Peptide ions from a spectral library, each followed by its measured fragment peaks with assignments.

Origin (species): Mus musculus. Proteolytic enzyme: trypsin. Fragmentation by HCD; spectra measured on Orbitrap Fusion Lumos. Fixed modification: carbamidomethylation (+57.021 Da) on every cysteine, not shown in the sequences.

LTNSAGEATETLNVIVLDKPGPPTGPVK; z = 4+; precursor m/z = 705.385
159.092 14
185.164 18 internal VI-CO
186.124 13 internal NV-CO
187.144 12 a2
202.081 6 internal NS
213.159 18 internal VI
214.117 7 internal NV
215.138 11 b2
226.118 9
228.134 7 internal LN
244.129 12 internal DK
327.202 13 internal LNV
329.183 8 b3
426.270 6 internal NVIV
487.250 6 b5
489.291 9 y10²⁺
599.787 11
603.349 16 y12²⁺
642.331 8
652.880 35 y13²⁺
673.327 6 b7
695.397 13 y7
696.411 7
709.421 52 y14²⁺
726.342 6 b8-H2O
744.354 7 b8
745.372 7
752.420 10 y8
758.960 10 y15²⁺
759.460 14 y15²⁺ isotope
774.386 7
815.972 20 y16²⁺
816.475 27 y16²⁺ isotope
821.438 6
823.410 6
823.756 7
827.395 7 b9-H2O
845.395 7 b9
849.342 6
849.482 100 y9
851.479 16
872.528 6 y17²⁺
873.025 9 y17²⁺ isotope
873.513 6
891.485 6
905.434 6
912.422 17
923.047 8 y18²⁺
923.546 13 y18²⁺ isotope
966.505 6
974.454 7 b10
977.571 15 y10
988.070 10
1011.489 11
1057.485 14 b11-H2O
1059.503 7
1075.500 10 b11
1092.602 21 y11
1197.562 8
1198.551 8
1205.688 23 y12
1304.742 16 y13
1417.842 7 y14
1418.840 8 y14 isotope
Confidence in the match: 0.99

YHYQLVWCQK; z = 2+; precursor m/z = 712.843
129.102 6 y1-H2O
130.065 2
130.086 3 y1-NH3
133.043 2 imm(C(cam))
136.075 5 imm(Y)
147.112 4 y1
159.092 5 imm(W)
166.061 14
178.064 2
228.113 7
239.151 2
240.134 2
256.109 2
257.160 6 y2-H2O
258.145 8 y2-NH3
273.134 25 a2
275.171 7 y2
284.103 26
286.153 2 internal VW
289.096 5 internal CQ
292.129 5 internal YQ
301.130 100 b2
347.118 4 internal WC
405.212 6 internal YQL
411.177 2
417.191 2 y3-H2O
418.177 4 y3-NH3
429.187 2 internal HYQ
435.202 27 y3
446.184 3 b3-H2O
457.184 2
464.195 26 b3
475.175 2 internal WCQ
481.218 2
504.284 3 internal YQLV
542.271 3 internal HYQL
564.257 2 a4
592.252 10 b4
604.256 4 y4-NH3
621.283 39 y4
631.312 21 y9²⁺
641.341 4
677.344 4 a5
681.336 3
687.329 2 b5-H2O
688.316 2 b5-NH3
690.363 3
695.324 4
695.824 6
704.332 4 precursor-NH3²⁺
705.335 12 b5
720.351 16 y5
769.359 2
776.410 3 a6
804.407 14 b6
833.437 15 y6
850.392 2
943.486 3
944.471 11 y7-NH3
946.493 2
961.490 18 y7
990.484 4 b7
1107.535 3 y8-NH3
1124.552 53 y8
Confidence in the match: 0.99

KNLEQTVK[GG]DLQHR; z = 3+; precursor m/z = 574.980
147.113 7
175.118 28 y1
200.139 9 internal NL-CO
201.123 7 internal TV
226.117 12 b2-NH3
228.134 10 internal NL
265.118 20
293.113 9
312.177 33 y2
334.677 7 y5²⁺
339.204 6 b3-NH3
356.227 9 b3
389.250 7
427.238 8
440.236 36 y3
455.746 38 y6²⁺
471.259 7 internal K[GG]DL
485.272 10 b4
505.279 12 y7²⁺
531.293 8
536.965 15
550.300 8
550.635 9
553.317 47 y4
555.805 11 y8²⁺
555.972 19
563.295 6
563.631 11
568.292 6
568.459 9
568.975 14 precursor-H2O³⁺
569.303 61 precursor-NH3³⁺
611.327 16 y9-NH3²⁺
613.328 16 b5
619.830 11 y9²⁺
668.350 98 y5
668.659 13
669.025 19
675.351 10 y10-H2O²⁺
684.358 21 y10²⁺
696.368 16 b6-H2O
697.359 11 b6-NH3
714.380 18 b6
732.383 9 y11-NH3²⁺
740.896 39 y11²⁺
789.405 17 y12-NH3²⁺
795.429 13 b7-H2O
797.917 45 y12²⁺
803.401 10
813.450 28 b7
830.466 14
894.481 10
894.996 9
910.483 100 y6
1009.557 18 y7
1110.595 23 y8
1238.649 10 y9
Confidence in the match: 0.99